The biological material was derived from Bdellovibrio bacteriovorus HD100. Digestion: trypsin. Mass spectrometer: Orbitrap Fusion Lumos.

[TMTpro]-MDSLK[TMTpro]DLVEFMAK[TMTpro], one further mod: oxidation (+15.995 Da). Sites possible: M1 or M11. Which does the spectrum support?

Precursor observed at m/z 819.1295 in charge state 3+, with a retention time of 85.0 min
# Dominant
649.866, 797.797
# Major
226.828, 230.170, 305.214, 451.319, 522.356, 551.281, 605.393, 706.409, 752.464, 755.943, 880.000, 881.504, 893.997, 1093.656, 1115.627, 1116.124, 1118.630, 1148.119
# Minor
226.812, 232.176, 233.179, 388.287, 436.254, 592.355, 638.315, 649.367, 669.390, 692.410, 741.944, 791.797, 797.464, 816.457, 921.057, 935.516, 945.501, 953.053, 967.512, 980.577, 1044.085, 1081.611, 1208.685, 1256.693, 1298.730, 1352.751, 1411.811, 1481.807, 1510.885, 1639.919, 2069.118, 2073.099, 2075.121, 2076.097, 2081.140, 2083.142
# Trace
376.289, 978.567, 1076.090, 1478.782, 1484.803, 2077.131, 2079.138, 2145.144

The site that agrees with b6²⁺ at 649.866, b7²⁺ at 706.409 and b8²⁺ at 755.943 is M11 and not M1. Modification site M11, peptide [TMTpro]-MDSLK[TMTpro]DLVEFM[Oxidation]AK[TMTpro].

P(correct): 99%
Peak identities: 451.319: y1, 522.356: y2, 669.390: y3, 816.457: y4, 945.501: y5, 953.053: y11²⁺, 436.254: b1, 551.281: b2, 638.315: b3, 592.355: b5²⁺, 1298.730: b6, 649.866: b6²⁺, 1411.811: b7, 706.409: b7²⁺, 1510.885: b8, 755.943: b8²⁺, 1639.919: b9, 893.997: b10²⁺, 967.512: b11²⁺, 605.393: y3-CH4SO, 752.464: y4-CH4SO, 881.504: y5-CH4SO, 980.577: y6-CH4SO, 1093.656: y7-CH4SO, 1208.685: y8-CH4SO, 921.057: y11-CH4SO²⁺, 797.797: precursor-CH4SO³⁺, 305.214: whole tag